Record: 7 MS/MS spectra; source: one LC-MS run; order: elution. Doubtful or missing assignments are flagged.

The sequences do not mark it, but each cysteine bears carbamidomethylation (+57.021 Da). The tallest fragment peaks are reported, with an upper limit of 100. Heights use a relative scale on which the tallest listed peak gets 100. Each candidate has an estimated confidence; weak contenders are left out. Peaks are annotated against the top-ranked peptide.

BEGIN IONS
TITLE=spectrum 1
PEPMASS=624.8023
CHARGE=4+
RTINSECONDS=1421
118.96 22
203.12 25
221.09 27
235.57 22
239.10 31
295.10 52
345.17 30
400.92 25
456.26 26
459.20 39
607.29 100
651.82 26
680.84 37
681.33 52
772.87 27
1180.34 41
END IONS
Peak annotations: y4 = 456.26, y13²⁺ = 680.84, y15²⁺ +PS = 772.87, b6 = 681.33
Potential peptides: {"EPRPNSSPSPSPGQASETPHPRPS": "60%"}

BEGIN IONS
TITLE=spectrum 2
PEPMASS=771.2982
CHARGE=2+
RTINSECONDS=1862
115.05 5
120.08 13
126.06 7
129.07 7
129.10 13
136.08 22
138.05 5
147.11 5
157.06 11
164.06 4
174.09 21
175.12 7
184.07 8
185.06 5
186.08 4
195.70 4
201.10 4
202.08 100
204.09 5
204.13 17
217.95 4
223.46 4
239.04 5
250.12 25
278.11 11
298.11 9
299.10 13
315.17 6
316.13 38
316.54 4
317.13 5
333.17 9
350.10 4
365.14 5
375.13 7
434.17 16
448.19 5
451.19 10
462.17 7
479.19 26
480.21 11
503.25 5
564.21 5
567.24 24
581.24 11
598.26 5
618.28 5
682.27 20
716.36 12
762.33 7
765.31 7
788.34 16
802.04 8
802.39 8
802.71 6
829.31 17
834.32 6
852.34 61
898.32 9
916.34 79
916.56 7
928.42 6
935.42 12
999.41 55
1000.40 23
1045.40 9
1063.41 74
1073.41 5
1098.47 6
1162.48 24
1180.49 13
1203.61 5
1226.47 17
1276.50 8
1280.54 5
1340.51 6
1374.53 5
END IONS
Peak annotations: y1 +K = 147.11, y2 +G = 204.13, y3 +E = 333.17, y4 +M[Oxidation] = 480.21, y5 +S = 567.24, y6 +D = 682.27, y7 +M[Oxidation] = 829.31, y8 +S = 916.34, y9 +F = 1063.41, y10 +Y = 1226.47, y11 +N = 1340.51, b2 +NS = 202.08, b3 +N = 316.13, b4 +Y = 479.19, y1-H2O = 129.10, y3-H2O = 315.17, y5-CH4SO = 503.25, y6-CH4SO = 618.28, y7-CH4SO = 765.31, y8-CH4SO = 852.34, y8-H2O = 898.32, y9-CH4SO = 999.41, y9-H2O = 1045.40, y10-CH4SO = 1162.48, b2-H2O = 184.07, b2-NH3 = 185.06, b3-H2O = 298.11, b3-NH3 = 299.10, b4-NH3 = 462.17, a2 = 174.09, a4 = 451.19, internal-NY-CO = 250.12, internal-NY = 278.11, internal-SM[Oxidation]D = 350.10, internal-SNY = 365.14, Imm-F = 120.08, Imm-Y = 136.08
Potential peptides: {"NSNYFSM[Oxidation]DSM[Oxidation]EGK": "99%"}
Intensity explained: 73%; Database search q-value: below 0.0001

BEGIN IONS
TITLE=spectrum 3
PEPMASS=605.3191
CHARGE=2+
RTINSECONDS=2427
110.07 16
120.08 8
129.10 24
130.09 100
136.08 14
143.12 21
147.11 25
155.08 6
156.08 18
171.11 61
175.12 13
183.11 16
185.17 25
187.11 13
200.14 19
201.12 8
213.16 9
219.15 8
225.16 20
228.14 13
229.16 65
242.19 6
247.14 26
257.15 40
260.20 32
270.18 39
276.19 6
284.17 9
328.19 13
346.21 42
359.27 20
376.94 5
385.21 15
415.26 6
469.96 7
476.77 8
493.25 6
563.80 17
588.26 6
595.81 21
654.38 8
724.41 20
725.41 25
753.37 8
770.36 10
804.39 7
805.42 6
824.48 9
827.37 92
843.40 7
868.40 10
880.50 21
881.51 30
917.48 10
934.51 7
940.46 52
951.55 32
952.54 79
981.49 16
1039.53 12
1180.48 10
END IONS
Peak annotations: y1 +K = 147.11, y4 +CVS = 493.25, y7 +GGY = 770.36, y8 +G = 827.37, y9 +I = 940.46, y10 +V = 1039.53, b2 +VA = 171.11, b3 +V = 270.18, y1-H2O = 129.10, y1-NH3 = 130.09, a2 = 143.12, a3 = 242.19, internal-IGG = 228.14, Imm-Y = 136.08
Potential peptides: {"VAVIGGGYCVSK": "99%"}
Intensity explained: 37%; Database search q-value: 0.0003

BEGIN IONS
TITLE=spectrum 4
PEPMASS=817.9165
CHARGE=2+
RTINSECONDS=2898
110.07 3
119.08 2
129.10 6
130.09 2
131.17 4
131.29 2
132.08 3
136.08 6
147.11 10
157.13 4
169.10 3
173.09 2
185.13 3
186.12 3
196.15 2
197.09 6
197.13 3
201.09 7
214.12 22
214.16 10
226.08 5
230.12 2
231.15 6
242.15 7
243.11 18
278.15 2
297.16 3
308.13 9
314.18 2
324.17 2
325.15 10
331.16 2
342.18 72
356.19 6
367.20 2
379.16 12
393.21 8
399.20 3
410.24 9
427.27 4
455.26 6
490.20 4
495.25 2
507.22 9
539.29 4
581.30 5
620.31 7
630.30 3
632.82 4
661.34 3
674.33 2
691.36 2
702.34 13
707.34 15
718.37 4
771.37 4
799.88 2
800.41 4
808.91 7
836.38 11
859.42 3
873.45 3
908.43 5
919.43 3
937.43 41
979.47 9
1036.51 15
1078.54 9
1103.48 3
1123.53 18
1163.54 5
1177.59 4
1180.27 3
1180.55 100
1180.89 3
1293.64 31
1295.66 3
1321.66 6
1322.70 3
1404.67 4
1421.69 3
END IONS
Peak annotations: y1 +K = 147.11, y2 +M = 278.15, y7 = 771.37, y8 +H = 908.43, y9 +A = 979.47, y10 +V = 1078.54, y11 +V = 1177.59, y12²⁺ +S = 632.82, y13 +G = 1321.66, y13²⁺ = 661.34, b2 +EA = 201.09, b3 +L = 314.18, y1-H2O = 129.10, y1-NH3 = 130.09, a2 = 173.09, precursor-H2O²⁺ = 808.91, Imm-H = 110.07
Potential peptides: {"EALGSVVAHSTFSAMK": "90%"}
Intensity explained: 13%; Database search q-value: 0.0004

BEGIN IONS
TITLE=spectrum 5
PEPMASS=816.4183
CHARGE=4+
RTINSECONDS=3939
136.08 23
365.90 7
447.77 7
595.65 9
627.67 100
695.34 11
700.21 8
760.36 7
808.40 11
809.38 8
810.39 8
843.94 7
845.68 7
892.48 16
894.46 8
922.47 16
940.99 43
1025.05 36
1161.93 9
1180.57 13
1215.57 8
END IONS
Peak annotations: y15²⁺ = 843.94, y16²⁺ +P = 892.48, y17²⁺ +P = 940.99, y17³⁺ = 627.67, y19²⁺ +PA = 1025.05, y24³⁺ = 894.46, b7 = 695.34, b8 +N = 809.38, b9 +I = 922.47, Imm-Y = 136.08
Potential peptides: {"SPNPEGINIYEPAPPTGPTQRPLETLGNFR": "90%"}
Intensity explained: 74%; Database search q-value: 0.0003

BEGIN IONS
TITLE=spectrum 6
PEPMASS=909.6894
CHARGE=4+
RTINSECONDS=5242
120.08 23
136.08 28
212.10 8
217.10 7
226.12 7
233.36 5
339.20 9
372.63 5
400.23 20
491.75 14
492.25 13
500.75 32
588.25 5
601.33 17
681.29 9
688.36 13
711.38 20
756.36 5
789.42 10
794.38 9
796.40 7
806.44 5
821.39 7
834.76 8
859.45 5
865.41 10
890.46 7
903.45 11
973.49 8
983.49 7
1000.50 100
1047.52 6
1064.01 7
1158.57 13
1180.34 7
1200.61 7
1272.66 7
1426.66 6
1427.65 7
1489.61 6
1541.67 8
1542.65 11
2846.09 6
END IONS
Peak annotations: y5 = 601.33, y6 +S = 688.36, y7 +T = 789.42, y8 +N = 903.45, y9 +P = 1000.50, y9²⁺ = 500.75, y11 +SL = 1200.61, b6 = 681.29, b7 +L = 794.38, b8 +A = 865.41, y9-NH3 = 983.49, y9-H2O²⁺ = 491.75, y9-NH3²⁺ = 492.25, b11-H2O = 1158.57, internal-PN = 212.10, internal-GAP = 226.12, Imm-F = 120.08, Imm-Y = 136.08
Potential peptides: {"MGYTDILAVDPDEPVHGAPFYFSLPNTSPEISR": "90%"}
Intensity explained: 63%; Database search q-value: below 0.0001

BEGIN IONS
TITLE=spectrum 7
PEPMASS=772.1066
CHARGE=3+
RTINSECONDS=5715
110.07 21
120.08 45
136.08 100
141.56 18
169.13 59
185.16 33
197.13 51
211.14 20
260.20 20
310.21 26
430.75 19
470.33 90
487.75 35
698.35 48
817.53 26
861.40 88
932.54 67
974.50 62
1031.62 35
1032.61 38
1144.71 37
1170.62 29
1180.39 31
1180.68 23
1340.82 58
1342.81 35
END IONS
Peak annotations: y2 +LK = 260.20, y4 +PL = 470.33, y7 +SFL = 817.53, y8 +D = 932.54, y9 +V = 1031.62, y10 +L = 1144.71, y12 +PV = 1340.82, b7 = 698.35, b8 +Y = 861.40, b9 +I = 974.50, b11 +PV = 1170.62, internal-PV-CO = 169.13, internal-PV = 197.13, internal-IPV = 310.21, Imm-F = 120.08, Imm-Y = 136.08, y9 iso1 = 1032.61
Potential peptides: {"NPSGLTQYIPVLVDSFLPLLK": "90%"}
Intensity explained: 79%; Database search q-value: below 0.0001

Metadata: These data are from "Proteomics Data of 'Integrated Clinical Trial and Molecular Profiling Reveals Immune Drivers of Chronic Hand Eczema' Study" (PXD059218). The sample derives from Homo sapiens. Recorded for this sample: material: skin. The digest was prepared with trypsin. The measurements used Orbitrap Exploris 480 as the mass spectrometer and HCD for fragmentation.